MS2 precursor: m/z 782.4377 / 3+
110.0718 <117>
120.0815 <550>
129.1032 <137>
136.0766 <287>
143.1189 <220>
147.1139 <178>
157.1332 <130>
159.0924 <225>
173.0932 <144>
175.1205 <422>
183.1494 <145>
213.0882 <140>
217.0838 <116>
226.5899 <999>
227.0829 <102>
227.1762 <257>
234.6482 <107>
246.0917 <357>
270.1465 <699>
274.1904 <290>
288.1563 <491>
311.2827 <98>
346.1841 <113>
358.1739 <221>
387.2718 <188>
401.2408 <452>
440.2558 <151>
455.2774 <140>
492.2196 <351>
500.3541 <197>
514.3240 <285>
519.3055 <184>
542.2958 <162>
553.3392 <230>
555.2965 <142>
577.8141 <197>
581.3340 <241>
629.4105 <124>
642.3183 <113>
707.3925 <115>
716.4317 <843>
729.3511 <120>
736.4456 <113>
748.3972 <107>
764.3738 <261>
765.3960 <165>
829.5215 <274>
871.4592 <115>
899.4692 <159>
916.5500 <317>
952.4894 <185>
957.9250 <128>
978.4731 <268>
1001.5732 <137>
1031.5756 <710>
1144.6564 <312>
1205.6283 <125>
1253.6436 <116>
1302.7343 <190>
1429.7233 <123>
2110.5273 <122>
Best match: SSILILDEATSALDSLSELLVR
Probability correct: 0.99
Next best: none in contention
Chemical formula: C102H177N25O37
Theoretical neutral mass: 2344.2737 Da
Share of listed intensity explained: 44%
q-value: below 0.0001
Order not fixed by the main ion series: S1-I3, L6-T10, S11-A12
Fragment assignments: {"y1": 175.1205, "y2": 274.1904, "y3": 387.2718, "y4": 500.3541, "y5": 629.4105, "y6": 716.4317, "y7": 829.5215, "y8": 916.5500, "y9": 1031.5756, "y10": 1144.6564, "y12": 1302.7343, "b3": 288.1563, "b4": 401.2408, "b5": 514.3240, "b14": 1429.7233, "b3-H2O": 270.1465, "int(AT)": 173.0932, "int(SE)": 217.0838, "int(IL)": 227.1762}

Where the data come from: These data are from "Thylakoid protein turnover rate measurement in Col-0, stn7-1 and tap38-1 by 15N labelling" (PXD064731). Organism: Arabidopsis thaliana. Recorded for this sample: strain: Col-0; genotype: wild type; treatment: 15N metabolic labelling. Peptides were generated by digestion with trypsin. The measurements used Orbitrap Exploris 240 as the mass spectrometer and HCD for fragmentation.